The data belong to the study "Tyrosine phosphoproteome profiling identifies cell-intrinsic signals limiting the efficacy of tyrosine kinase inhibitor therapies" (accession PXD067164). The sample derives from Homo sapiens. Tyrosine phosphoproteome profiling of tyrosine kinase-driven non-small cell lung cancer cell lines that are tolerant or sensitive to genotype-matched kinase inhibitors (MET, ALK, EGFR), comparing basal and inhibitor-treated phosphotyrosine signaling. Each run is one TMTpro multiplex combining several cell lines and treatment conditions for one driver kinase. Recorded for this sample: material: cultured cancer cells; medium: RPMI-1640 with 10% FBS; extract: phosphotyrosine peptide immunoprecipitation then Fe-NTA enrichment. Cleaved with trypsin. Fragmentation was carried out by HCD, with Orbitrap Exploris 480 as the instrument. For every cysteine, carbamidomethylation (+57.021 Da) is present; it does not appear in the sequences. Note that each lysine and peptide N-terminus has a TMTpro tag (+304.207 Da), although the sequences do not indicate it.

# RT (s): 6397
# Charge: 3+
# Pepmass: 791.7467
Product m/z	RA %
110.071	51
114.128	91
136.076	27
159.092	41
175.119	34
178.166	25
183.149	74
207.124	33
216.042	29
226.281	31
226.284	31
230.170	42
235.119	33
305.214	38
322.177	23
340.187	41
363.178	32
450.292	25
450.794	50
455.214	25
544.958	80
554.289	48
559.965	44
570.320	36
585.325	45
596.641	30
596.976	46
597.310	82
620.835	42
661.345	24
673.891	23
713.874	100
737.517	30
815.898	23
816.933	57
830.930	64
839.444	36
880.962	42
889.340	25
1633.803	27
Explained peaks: 110.07 [immonium H], 136.08 [immonium Y], 159.09 [immonium W], 216.04 [immonium Y(ph)], 305.21 [tag ion], 322.18 [PIE-H2O internal], 340.19 [PIE internal], 363.18 [PHQ internal], 450.79 [b2^2+], 585.33 [y5], 620.84 [b4^2+], 713.87 [b5^2+], 737.52 [b1], 830.93 [b7^2+], 889.34 [PY(+79.97)WPHQ internal]
Possible identities:
1. KYPY(+79.97)WPHQPIENL	0.95
Precursor error: -1.4 ppm | Share of listed intensity explained: 38% | Cleavages seen: 6 of 12 | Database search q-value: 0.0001 | Order not fixed by the main ion series: P3-Y4, P6-H7, P9-L13